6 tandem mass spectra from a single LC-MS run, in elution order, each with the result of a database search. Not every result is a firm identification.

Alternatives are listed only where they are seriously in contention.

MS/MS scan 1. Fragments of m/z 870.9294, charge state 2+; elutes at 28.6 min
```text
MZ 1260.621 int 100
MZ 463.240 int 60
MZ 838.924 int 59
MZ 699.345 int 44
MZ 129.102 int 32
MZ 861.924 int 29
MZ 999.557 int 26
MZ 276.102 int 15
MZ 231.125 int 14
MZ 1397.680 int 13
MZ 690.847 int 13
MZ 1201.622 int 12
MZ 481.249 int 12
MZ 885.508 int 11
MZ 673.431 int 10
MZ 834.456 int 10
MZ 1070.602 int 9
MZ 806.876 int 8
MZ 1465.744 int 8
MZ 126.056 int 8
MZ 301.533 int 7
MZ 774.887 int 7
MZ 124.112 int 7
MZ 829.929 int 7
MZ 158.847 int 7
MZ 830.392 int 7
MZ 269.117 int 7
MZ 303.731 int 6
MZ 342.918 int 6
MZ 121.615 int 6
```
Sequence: M(+15.99)QTYMANPDKIERK (prob. 0.90)
Assignments:
129.102,y1-H2O
276.102,b2
673.431,y5
838.924,prec-CH4SO^2
861.924,prec-H2O^2
885.508,y7
999.557,y8
1070.602,y9
1201.622,y10
1465.744,y12

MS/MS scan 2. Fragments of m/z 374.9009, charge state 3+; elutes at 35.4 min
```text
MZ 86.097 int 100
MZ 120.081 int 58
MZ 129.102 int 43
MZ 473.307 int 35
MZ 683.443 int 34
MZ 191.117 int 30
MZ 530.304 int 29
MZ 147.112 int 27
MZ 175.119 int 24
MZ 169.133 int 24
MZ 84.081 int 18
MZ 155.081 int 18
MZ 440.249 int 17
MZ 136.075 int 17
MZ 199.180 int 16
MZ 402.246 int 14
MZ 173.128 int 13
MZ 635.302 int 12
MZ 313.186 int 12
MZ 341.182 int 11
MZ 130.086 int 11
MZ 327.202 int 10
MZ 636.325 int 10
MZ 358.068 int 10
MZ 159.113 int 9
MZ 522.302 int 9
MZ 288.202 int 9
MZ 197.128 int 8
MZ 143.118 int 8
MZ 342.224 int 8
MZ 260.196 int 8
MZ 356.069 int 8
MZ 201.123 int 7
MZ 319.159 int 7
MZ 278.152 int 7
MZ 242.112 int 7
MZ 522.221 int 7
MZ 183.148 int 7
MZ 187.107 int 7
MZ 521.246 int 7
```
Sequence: VSGPVPLPTKK (prob. 0.99)
Assignments:
84.081,K-NH3 immonium
86.097,L/I immonium
129.102,y1-H2O
130.086,y1-NH3
147.112,y1
159.113,a2
187.107,b2
242.112,internal-SGP
313.186,a4
327.202,internal-PTK
341.182,b4
342.224,y6^2
440.249,b5
473.307,y4
683.443,y6

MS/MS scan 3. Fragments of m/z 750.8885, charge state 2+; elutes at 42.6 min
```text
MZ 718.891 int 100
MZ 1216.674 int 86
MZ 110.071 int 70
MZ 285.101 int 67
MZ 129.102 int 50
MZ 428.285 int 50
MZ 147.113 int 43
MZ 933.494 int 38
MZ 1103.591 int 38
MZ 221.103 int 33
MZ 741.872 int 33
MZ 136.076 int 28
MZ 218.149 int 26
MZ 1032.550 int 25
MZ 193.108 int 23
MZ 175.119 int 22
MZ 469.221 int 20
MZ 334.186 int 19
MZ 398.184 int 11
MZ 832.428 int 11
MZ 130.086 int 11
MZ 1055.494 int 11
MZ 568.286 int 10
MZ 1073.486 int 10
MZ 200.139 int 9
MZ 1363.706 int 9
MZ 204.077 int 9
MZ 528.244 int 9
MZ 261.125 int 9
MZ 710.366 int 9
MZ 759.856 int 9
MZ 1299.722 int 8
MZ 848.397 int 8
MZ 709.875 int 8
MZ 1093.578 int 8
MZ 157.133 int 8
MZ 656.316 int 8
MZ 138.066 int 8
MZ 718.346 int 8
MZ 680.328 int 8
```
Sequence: HM(+15.99)LAVTSETSPLAK (prob. 0.50); HM(+15.99)IAVTSETSPLAK (prob. 0.50)
These differ only by I and L, which have the same mass.
Assignments for the leading candidate:
110.071,H immonium
129.102,y1-H2O
130.086,y1-NH3
147.113,y1
200.139,y2-H2O
218.149,y2
221.103,b2-CH4SO
261.125,internal-M(+15.99)L
285.101,b2
334.186,b3-CH4SO
398.184,b3
428.285,y4
469.221,b4
528.244,b10-H2O^2
568.286,b5
718.891,prec-CH4SO^2
741.872,prec-H2O^2
832.428,y8
933.494,y9
1032.550,y10
1073.486,b10
1103.591,y11
1216.674,y12
1363.706,y13

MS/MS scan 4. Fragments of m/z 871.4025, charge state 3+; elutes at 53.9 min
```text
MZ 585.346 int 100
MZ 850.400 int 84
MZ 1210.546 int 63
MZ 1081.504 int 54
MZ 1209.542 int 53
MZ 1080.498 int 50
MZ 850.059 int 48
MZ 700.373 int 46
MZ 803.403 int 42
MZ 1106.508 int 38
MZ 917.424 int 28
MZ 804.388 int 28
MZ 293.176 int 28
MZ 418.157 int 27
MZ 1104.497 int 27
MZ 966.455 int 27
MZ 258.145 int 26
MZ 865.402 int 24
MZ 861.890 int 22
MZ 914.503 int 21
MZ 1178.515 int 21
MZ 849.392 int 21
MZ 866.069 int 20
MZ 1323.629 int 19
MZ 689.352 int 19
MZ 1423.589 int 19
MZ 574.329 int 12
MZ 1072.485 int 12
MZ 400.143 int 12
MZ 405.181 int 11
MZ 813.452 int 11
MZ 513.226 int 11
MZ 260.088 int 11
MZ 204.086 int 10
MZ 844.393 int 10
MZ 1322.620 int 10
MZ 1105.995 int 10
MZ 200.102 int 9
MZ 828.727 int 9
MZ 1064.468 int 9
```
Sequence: SGIM(+15.99)C(+57.02)TIHAYTGDQM(+15.99)TLDGPQRK (prob. 0.90)
Assignments:
258.145,b3
293.176,y5^2
405.181,b4
585.346,y5
700.373,y6
804.388,y14-H2O^2
813.452,y7
865.402,prec-H2O^3
914.503,y8
917.424,y16^2
1104.497,y19^2
1423.589,b13
Looks chimeric with: TGSGDIENYNDATQVR/2 at m/z 870.40, with b5 418.157, y5 574.329, y6 689.352, y7 803.403, y8 966.455, y9 1080.498, y10 1209.542, y11 1322.620

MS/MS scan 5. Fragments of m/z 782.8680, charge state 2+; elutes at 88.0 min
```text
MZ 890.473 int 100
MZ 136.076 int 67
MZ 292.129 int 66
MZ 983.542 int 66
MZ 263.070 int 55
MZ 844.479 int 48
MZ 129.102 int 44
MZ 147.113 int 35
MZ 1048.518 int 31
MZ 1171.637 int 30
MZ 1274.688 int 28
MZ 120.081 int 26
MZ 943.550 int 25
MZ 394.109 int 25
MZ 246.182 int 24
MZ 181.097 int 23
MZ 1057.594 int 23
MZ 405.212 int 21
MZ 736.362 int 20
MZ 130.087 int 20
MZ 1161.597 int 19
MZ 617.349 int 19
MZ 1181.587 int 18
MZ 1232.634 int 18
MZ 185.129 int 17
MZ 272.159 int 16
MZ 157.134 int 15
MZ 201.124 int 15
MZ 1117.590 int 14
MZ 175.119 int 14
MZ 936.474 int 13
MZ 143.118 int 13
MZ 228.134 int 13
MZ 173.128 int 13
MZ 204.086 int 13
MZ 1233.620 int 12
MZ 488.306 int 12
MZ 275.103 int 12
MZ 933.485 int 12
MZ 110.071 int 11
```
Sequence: M(+15.99)DMNNVNIEEIVK (prob. 0.95)
Assignments:
129.102,y1-H2O
130.087,y1-NH3
147.113,y1
246.182,y2
263.070,b2
394.109,b3
488.306,y4
617.349,y5
844.479,y7
943.550,y8
1057.594,y9
1171.637,y10

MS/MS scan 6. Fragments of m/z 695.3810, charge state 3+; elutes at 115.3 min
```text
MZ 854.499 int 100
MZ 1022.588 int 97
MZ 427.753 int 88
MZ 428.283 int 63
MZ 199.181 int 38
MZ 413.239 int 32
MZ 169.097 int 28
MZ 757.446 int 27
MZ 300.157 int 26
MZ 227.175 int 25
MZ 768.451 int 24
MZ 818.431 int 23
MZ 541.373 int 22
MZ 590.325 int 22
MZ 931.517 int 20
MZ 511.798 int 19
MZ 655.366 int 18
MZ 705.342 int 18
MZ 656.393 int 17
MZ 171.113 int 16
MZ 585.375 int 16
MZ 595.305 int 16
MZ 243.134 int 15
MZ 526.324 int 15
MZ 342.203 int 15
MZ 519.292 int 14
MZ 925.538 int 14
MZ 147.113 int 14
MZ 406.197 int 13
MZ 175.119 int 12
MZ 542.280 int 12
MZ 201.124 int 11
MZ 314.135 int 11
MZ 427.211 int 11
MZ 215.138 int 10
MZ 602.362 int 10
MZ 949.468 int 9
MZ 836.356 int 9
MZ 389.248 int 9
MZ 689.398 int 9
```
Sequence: LLDAILEYMPAPTDIPAIK (prob. 0.99)
Assignments:
147.113,y1
169.097,internal-PA
199.181,a2
215.138,internal-LE-CO
227.175,b2
243.134,internal-LE
300.157,internal-LDA
314.135,internal-PTD
342.203,b3
406.197,internal-LEY
413.239,b4
427.753,y8^2
428.283,y4
511.798,y10^2
526.324,b5
541.373,y5
595.305,internal-PAPTDI
656.393,y6
757.446,y7
768.451,b7
854.499,y8
925.538,y9
931.517,b8
1022.588,y10

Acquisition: Digestion protease: trypsin.